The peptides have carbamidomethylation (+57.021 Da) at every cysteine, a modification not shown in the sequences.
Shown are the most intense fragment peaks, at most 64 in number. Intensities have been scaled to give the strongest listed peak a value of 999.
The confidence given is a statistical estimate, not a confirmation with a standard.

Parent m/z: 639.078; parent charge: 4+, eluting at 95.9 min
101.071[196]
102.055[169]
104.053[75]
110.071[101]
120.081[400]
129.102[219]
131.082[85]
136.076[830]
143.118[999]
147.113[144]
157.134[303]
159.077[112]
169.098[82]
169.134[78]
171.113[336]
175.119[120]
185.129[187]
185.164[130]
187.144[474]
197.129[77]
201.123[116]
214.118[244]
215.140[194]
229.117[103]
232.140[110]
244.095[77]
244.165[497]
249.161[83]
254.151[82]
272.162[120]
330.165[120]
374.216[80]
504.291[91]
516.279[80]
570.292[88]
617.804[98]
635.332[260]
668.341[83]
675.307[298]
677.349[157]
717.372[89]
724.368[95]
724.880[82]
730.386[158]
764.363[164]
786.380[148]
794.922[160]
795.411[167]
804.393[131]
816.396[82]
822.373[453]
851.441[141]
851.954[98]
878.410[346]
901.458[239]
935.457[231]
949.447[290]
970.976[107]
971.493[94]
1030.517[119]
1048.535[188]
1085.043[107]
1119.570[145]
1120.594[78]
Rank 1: GLTIDLSEGKGEPHALLFGEDQAR
Conf.: 99%
Could also be: none
Modified residues: none
Formula: C111H177N31O38
Monoisotopic mass: 2552.2871 Da
Matched intensity: 42%
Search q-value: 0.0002
Neutral mass: 2552.283 Da
Order not fixed by the main ion series: G1-L2, D5-L6, S7-E12, P13-H14, G19-D21, Q22-A23
Fragment assignments:
101.071[196] = Imm-Q
102.055[169] = Imm-E
104.053[75] = unassigned
110.071[101] = Imm-H
120.081[400] = Imm-F
129.102[219] = unassigned
131.082[85] = unassigned
136.076[830] = unassigned
143.118[999] = a2
147.113[144] = unassigned
157.134[303] = unassigned
159.077[112] = unassigned
169.098[82] = unassigned
169.134[78] = unassigned
171.113[336] = b2
175.119[120] = y1
185.129[187] = unassigned
185.164[130] = unassigned
187.144[474] = unassigned
197.129[77] = unassigned
201.123[116] = unassigned
214.118[244] = unassigned
215.140[194] = unassigned
229.117[103] = unassigned
232.140[110] = unassigned
244.095[77] = unassigned
244.165[497] = a3
249.161[83] = unassigned
254.151[82] = b3-H2O
272.162[120] = b3
330.165[120] = internal TID
374.216[80] = y3
504.291[91] = unassigned
516.279[80] = unassigned
570.292[88] = unassigned
617.804[98] = unassigned
635.332[260] = unassigned
668.341[83] = y12-H2O^2
675.307[298] = y6
677.349[157] = y12^2
717.372[89] = unassigned
724.368[95] = unassigned
724.880[82] = unassigned
730.386[158] = unassigned
764.363[164] = unassigned
786.380[148] = unassigned
794.922[160] = unassigned
795.411[167] = unassigned
804.393[131] = unassigned
816.396[82] = unassigned
822.373[453] = y7
851.441[141] = unassigned
851.954[98] = unassigned
878.410[346] = unassigned
901.458[239] = unassigned
935.457[231] = y8
949.447[290] = unassigned
970.976[107] = y18^2
971.493[94] = unassigned
1030.517[119] = unassigned
1048.535[188] = y9
1085.043[107] = y20^2
1119.570[145] = y10
1120.594[78] = unassigned
Another precursor seems to contribute: ALQEQFSYANEM(+15.99)MIPK (3+), giving y1 = 147.113, b2 = 185.129, y6 = 764.363, b7 = 804.393, y7 = 878.410, y8 = 949.447

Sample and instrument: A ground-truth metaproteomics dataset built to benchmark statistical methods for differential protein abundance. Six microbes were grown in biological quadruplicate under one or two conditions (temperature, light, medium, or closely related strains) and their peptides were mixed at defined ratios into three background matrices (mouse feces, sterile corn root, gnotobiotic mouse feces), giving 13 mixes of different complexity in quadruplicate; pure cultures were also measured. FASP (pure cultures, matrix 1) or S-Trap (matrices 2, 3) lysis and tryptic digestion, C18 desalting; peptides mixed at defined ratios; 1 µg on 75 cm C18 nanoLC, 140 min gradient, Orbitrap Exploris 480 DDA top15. The protease used was trypsin. Instrument = Orbitrap Exploris 480; fragmentation = HCD.